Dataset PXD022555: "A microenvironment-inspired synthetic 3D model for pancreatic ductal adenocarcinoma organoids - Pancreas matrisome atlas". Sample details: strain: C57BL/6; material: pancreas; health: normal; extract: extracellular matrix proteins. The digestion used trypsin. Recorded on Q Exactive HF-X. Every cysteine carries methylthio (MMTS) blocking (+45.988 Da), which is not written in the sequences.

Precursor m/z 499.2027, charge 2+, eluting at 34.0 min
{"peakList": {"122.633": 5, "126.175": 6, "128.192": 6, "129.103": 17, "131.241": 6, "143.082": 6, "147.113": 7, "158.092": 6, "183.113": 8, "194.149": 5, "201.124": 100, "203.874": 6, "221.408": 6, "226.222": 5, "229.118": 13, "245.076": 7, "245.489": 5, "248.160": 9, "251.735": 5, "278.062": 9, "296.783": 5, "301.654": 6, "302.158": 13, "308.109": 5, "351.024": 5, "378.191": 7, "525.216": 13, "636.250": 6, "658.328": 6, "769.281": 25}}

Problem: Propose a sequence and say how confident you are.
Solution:
1. DLDECQTK (0.95)

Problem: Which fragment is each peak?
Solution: 129.103 (y1-H2O+); 147.113 (y1+); 201.124 (a2+); 229.118 (b2+); 245.076 (int DE); 248.160 (y2+); 278.062 (int CQ); 525.216 (y4+); 636.250 (y5-H2O+); 769.281 (y6+)

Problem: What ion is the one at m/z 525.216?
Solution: At m/z 525.216: y4+, corresponding to the last 4 residues (CQTK), charge 1+.